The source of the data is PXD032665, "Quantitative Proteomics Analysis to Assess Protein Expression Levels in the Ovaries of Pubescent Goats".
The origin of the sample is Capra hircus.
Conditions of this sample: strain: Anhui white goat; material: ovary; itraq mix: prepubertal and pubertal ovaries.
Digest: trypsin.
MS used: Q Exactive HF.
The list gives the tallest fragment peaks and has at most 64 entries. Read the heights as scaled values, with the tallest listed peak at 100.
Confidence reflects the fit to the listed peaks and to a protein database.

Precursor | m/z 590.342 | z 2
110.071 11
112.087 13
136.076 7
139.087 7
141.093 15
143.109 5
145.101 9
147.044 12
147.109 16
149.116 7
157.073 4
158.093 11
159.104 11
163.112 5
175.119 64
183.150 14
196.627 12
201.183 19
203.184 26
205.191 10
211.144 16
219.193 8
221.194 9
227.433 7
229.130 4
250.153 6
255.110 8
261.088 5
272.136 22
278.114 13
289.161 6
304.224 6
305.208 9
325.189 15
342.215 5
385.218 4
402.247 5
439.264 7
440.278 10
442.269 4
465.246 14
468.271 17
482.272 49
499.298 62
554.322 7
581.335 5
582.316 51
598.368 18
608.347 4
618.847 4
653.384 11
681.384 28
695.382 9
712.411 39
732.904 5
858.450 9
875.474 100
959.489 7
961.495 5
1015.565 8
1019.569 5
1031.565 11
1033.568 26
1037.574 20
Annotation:
* 175.119 = y1 +R
* 289.161 = y2 +N
* 402.247 = y3 +L
* 499.298 = y4 +P
* 250.153 = y4^2+
* 598.368 = y5 +V
* 712.411 = y6 +N
* 468.271 = b1 +[+304.2054]-Y
* 582.316 = b2 +N
* 681.384 = b3 +V
* 158.093 = y1-NH3
* 272.136 = y2-NH3
* 385.218 = y3-NH3
* 482.272 = y4-NH3
* 695.382 = y6-NH3
* 440.278 = a1
* 554.322 = a2
* 653.384 = a3
* 581.335 = precursor-H2O^2+
* 183.150 = PL-CO internal
* 211.144 = PL internal
* 325.189 = PLN internal
* 112.087 = imm. R-NH3
* 136.076 = imm. Y
Peptide call: [+304.2054]-YNVPLNR
Confidence in the match: 0.99
Molecular formula: C46[13C]7H86N15[15N]O14
Bond coverage: 6 of 6
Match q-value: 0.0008
Neutral mass: 1178.669 Da
Order taken from the database: none